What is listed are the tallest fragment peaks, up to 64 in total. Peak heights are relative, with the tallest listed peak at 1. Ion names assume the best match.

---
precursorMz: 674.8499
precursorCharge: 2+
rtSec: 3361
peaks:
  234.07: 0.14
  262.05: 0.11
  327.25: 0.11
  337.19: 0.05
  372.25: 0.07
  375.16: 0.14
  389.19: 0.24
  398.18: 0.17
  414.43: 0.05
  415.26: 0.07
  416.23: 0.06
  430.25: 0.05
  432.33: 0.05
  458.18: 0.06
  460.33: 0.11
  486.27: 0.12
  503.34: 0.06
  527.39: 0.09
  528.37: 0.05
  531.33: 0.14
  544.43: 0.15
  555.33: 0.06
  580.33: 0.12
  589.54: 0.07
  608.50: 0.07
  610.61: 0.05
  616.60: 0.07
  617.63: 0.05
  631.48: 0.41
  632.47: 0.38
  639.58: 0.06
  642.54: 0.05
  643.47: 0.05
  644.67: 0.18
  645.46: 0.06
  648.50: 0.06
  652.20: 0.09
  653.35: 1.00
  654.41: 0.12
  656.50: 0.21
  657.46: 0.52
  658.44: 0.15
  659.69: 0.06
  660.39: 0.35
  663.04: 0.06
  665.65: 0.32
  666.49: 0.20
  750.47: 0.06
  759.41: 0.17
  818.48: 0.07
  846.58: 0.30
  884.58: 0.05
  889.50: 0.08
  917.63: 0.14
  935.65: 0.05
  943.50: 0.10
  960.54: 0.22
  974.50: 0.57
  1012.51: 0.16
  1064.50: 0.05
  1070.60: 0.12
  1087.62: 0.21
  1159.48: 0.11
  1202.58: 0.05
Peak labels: y10 at 974.50; y6 at 660.39; prec-H2O++ at 665.65; y8 at 846.58; y3 at 389.19; b10 at 960.54; y11 at 1087.62; y7 at 759.41; y11++ at 544.43; y9 at 917.63; a2 at 234.07; y5 at 531.33; b3 at 375.16; b5-NH3 at 486.27; y11-NH3 at 1070.60; b2 at 262.05; y4 at 460.33; b9 at 889.50; y3-NH3 at 372.25; b8 at 818.48; b5 at 503.34; b4 at 432.33; b12 at 1202.58
Candidate peptides:
1) [+57.0215]-GFIGASVEAANQK (confidence 75%)
Neutral mass: 1347.685 Da

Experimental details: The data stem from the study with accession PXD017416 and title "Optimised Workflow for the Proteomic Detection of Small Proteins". The sample was sourced from Bacillus subtilis subsp. subtilis str. 168. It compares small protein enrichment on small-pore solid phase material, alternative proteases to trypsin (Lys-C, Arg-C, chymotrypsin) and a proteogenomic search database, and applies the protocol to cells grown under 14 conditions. The sample: strain: 168 trp+; material: cells; extract: Lys-C digest; method: LTQ Orbitrap Elite, CID. enzyme=trypsin. Precursors were fragmented using CID. Fragment m/z values are accurate only to about 0.5.